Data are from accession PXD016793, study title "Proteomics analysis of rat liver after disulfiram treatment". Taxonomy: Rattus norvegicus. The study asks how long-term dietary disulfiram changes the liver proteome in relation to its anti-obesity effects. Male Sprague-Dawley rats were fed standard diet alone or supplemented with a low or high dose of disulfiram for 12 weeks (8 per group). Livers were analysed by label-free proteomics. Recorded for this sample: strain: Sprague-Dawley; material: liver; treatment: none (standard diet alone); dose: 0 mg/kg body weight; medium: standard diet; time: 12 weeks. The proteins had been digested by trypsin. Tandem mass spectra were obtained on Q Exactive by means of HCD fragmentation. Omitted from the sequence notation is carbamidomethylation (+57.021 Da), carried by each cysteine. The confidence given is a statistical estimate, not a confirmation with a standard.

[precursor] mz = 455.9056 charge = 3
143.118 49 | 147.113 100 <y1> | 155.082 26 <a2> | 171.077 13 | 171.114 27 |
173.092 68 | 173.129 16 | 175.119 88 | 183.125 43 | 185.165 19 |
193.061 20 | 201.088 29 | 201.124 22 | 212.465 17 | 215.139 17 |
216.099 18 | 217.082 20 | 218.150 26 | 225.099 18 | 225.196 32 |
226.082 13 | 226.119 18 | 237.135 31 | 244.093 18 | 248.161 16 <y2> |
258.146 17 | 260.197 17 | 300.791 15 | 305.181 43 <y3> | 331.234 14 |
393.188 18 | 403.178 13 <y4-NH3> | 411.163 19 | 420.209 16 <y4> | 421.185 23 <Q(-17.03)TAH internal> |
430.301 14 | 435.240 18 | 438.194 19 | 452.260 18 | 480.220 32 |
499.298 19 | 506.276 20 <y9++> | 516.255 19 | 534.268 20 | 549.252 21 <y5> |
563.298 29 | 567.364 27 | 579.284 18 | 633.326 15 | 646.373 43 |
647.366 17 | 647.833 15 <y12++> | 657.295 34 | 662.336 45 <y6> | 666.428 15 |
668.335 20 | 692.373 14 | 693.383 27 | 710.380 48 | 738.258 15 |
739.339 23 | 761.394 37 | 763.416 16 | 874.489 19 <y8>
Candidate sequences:
  AQ(-17.03)TAHIVLEDGTK | 70%
Neutral mass: 1364.695 Da